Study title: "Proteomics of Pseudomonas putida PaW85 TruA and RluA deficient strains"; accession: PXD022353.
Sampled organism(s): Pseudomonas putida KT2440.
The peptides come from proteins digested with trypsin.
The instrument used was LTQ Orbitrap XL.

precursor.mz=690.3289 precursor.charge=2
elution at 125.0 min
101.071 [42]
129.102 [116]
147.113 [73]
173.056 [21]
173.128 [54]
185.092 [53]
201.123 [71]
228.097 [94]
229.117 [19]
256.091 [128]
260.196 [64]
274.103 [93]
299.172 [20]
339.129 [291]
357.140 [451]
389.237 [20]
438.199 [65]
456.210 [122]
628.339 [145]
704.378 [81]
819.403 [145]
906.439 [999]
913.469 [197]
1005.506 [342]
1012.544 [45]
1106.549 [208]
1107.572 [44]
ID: DGTTVSDSLDELK
Posterior probability: 0.75
Competing matches: EGSTVSDSLDELK, probability 0.25
Precursor neutral mass: 1378.643 Da
Peak labels for the leading candidate:
y8+ 906.44
b4-H2O+ 357.14
y9+ 1005.51
y10+ 1106.55
y7+ 819.40
b3-H2O+ 256.09
b5-H2O+ 456.21
y1-H2O+ 129.10
b3+ 274.10
y6+ 704.38
y1+ 147.11
int TV 201.12
y2+ 260.20
int TV-CO 173.13
b2+ 173.06
y3+ 389.24
int LD 229.12